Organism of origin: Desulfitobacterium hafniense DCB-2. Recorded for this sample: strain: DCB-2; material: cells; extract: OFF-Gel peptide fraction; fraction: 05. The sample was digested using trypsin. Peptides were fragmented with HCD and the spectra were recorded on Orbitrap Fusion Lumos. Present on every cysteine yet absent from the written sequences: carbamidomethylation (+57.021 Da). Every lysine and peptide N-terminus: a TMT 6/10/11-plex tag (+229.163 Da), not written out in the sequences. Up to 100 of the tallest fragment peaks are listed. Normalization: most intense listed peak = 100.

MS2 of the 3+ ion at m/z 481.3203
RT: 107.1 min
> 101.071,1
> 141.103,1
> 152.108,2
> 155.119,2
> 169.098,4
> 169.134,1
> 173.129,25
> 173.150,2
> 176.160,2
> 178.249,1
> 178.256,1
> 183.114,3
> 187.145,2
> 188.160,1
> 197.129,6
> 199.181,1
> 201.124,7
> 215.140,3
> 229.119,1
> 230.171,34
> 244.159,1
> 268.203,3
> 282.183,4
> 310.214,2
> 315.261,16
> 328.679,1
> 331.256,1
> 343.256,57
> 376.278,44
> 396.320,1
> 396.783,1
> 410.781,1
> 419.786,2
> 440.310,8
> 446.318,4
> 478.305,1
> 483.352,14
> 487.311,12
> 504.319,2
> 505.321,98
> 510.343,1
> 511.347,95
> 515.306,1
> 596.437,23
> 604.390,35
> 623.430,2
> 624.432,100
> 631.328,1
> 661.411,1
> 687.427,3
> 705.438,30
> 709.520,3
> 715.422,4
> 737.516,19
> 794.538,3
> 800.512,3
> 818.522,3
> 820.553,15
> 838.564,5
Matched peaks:
PA-CO internal	141.103
PA internal	169.098
TV-CO internal	173.129
TV-H2O internal	183.114
LT-CO internal	187.145
LT-H2O internal	197.129
TV internal	201.124
LT internal	215.140
VE internal	229.119
cleaved tag	230.171
y2-H2O^2+	244.159
PAL internal	282.183
a1	315.261
b1	343.256
y1	376.278
b2	440.310
a3	483.352
y2-H2O	487.311
y2	505.321
b3	511.347
a4	596.437
y3	604.390
b4	624.432
y4-H2O	687.427
y4	705.438
a5	709.520
b5	737.516
y5-H2O	800.512
y5	818.522
b6-H2O	820.553
b6	838.564
Putative peptide: LPALLTVEK
Match confidence: firm, 99%
Could also be: n/a
Molecular formula: C62[13C]8H122N12[15N]2O17
Order not shown by the fragments: none